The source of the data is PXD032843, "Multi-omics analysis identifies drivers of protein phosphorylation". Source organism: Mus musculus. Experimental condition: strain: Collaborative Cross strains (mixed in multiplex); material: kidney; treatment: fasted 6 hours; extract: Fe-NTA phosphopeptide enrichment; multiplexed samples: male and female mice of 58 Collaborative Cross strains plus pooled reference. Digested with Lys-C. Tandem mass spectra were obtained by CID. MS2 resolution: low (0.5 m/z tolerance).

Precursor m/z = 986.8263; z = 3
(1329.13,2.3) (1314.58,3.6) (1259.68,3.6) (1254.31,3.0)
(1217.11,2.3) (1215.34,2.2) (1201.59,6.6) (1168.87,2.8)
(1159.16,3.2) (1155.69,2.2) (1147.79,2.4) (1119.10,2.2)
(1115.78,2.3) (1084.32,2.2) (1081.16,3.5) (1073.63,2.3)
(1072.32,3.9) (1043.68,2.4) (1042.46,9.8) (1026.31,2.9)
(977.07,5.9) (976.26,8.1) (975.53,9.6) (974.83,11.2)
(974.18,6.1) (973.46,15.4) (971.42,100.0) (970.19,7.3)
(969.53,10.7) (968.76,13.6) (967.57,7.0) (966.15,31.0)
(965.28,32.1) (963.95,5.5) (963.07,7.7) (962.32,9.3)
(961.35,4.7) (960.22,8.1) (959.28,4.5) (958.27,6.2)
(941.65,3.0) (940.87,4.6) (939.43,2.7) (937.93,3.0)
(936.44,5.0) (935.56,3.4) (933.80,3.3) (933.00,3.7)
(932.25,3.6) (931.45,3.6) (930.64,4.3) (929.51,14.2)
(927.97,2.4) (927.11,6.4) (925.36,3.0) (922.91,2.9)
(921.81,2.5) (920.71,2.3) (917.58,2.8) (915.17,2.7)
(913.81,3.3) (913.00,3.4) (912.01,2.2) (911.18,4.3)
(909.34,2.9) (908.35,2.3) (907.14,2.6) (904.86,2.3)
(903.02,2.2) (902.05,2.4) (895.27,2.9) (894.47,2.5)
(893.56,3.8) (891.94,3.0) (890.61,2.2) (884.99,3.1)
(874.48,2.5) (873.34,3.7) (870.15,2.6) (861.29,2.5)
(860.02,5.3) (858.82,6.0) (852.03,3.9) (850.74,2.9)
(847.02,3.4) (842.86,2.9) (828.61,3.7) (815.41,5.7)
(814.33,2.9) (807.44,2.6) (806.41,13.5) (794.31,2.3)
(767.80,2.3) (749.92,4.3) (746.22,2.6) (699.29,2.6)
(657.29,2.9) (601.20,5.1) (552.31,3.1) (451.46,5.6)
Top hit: (tmtpro)-VC(cam)S(ph)IDLEIDSLSSLLDDM(ox)TK(tmtpro)
Posterior probability: 0.90
PTMs: a TMTpro tag on the N-terminus, carbamidomethylation on C2, phosphorylation on S3, oxidation on M18 and a TMTpro tag on K20
Monoisotopic mass: 2957.4512 Da
Protein: Zyxin (Zyx, Q62523)
Taxon: Mus musculus
Precursor neutral mass: 2957.457 Da
Explained peaks: y1 (451.46), b11-18^2 (806.41), y5 (929.51), y5+i (930.64), y6 (1042.46), y7 (1155.69), b7 (1201.59), b8 (1314.58)